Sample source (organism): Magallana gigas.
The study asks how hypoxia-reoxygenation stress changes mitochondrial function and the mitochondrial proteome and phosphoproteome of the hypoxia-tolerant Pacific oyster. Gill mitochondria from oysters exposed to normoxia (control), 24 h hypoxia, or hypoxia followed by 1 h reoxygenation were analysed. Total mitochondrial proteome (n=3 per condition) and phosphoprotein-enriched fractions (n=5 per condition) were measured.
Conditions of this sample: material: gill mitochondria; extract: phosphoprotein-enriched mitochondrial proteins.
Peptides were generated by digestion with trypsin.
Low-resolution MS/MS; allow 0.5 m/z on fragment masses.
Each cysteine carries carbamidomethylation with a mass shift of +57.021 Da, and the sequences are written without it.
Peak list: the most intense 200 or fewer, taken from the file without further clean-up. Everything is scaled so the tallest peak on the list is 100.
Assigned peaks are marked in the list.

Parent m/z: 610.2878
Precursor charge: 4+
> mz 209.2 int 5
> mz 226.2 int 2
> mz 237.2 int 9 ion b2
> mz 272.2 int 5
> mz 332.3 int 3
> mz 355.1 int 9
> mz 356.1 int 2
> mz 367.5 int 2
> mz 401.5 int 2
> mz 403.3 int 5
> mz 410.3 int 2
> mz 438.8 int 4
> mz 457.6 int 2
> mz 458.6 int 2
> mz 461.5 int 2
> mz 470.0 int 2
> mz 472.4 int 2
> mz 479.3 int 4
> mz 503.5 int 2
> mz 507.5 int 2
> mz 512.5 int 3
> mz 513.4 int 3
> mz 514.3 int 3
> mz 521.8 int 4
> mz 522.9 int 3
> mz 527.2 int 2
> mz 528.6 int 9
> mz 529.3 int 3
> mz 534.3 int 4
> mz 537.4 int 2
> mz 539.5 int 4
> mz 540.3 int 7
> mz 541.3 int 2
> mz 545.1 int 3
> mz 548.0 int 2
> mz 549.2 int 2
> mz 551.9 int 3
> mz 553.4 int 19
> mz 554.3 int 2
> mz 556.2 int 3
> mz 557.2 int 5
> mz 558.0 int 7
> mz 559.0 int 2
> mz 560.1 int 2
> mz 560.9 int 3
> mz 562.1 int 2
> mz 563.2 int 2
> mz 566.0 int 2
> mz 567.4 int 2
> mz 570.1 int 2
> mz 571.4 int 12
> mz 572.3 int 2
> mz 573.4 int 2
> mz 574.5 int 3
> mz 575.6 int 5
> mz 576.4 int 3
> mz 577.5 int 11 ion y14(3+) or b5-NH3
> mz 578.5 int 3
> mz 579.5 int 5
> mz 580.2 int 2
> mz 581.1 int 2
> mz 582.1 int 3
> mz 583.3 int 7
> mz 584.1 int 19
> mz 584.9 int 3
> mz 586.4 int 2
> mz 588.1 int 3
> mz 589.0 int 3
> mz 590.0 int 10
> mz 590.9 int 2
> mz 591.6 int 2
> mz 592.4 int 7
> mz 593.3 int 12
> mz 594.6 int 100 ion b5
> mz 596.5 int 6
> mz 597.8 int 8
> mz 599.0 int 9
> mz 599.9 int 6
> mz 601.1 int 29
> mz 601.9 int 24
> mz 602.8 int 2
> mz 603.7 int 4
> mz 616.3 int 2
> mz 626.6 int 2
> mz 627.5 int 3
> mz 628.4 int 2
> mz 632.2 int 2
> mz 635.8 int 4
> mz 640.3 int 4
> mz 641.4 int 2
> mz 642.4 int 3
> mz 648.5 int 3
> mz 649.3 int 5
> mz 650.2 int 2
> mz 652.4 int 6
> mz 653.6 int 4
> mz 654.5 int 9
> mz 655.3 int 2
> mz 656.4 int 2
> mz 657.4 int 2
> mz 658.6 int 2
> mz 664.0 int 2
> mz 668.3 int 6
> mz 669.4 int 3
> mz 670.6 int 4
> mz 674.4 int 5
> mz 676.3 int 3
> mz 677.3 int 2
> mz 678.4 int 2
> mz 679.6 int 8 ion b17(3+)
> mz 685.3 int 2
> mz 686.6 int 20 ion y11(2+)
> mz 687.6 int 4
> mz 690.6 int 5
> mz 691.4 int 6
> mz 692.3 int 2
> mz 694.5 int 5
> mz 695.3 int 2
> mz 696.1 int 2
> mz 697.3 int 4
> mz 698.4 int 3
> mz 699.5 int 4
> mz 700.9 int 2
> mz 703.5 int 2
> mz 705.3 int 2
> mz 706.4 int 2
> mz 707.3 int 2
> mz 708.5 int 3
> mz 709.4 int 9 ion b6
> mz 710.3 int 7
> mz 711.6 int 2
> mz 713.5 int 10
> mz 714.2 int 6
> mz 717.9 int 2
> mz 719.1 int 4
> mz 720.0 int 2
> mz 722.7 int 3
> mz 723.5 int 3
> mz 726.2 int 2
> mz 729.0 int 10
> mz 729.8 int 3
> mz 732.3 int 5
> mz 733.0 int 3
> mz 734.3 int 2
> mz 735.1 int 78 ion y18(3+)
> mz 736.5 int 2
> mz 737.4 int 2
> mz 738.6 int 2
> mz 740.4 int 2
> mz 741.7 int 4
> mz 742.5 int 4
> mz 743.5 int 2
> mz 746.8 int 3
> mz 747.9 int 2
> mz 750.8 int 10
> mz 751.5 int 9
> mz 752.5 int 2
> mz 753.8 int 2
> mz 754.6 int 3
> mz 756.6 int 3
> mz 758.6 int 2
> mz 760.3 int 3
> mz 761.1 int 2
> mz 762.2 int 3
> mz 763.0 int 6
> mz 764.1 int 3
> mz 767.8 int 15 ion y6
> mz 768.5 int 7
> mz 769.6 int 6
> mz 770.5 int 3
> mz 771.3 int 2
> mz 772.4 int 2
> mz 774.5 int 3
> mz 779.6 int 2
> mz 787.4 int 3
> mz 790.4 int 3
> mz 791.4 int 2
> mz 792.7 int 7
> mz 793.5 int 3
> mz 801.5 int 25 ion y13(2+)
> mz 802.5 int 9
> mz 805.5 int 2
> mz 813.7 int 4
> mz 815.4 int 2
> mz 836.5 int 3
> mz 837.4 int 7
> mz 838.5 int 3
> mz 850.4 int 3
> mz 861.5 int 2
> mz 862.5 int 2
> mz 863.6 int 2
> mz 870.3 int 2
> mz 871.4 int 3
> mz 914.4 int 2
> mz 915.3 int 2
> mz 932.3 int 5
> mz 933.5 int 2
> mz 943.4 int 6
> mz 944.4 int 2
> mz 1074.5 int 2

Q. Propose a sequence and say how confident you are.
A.
1. HVLEDDKTETEVQM[Oxidation]VQHMPR (confidence 90%)